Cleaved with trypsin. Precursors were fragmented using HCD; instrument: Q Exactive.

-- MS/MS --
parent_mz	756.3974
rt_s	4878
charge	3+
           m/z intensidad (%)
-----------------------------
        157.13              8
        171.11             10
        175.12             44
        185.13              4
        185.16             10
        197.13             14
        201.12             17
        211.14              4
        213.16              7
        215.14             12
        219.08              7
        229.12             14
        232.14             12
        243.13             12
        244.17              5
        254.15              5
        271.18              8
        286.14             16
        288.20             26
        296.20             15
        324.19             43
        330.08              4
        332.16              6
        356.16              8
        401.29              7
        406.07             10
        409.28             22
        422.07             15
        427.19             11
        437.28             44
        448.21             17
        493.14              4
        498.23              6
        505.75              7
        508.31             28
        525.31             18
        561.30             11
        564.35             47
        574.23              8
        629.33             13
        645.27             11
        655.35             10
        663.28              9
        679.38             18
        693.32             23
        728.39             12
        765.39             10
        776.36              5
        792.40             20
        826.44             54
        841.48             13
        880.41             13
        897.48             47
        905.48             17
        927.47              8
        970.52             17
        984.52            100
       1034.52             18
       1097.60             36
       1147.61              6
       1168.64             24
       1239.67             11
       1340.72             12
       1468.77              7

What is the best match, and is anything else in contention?
(-17.03)-QIVIAM(+15.99)GSGATAALSAFDYLIR (secure)

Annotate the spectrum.
157.13 int. IA-CO, 175.12 y1, 185.13 int. IA, 185.16 int. IV-CO, 197.13 a2, 201.12 int. LS, 213.16 int. IV, 219.08 int. AM(+15.99), 271.18 y2-NH3, 288.20 y2, 296.20 a3, 324.19 b3, 332.16 int. IAM(+15.99), 401.29 y3, 409.28 a4, 437.28 b4, 508.31 b5, 564.35 y4, 655.35 b6, 679.38 y5, 826.44 y6, 897.48 y7, 927.47 b10, 984.52 y8, 1097.60 y9, 1168.64 y10, 1239.67 y11, 1340.72 y12, 1468.77 y14
Further peaks fit a co-eluting peptide: C(+57.02)DM(+15.99)VDDEELLELVEM(+15.99)EIR, 3+, precursor 757.34. Ions: 693.32 y5, 792.40 y6, 905.48 y7, 1034.52 y8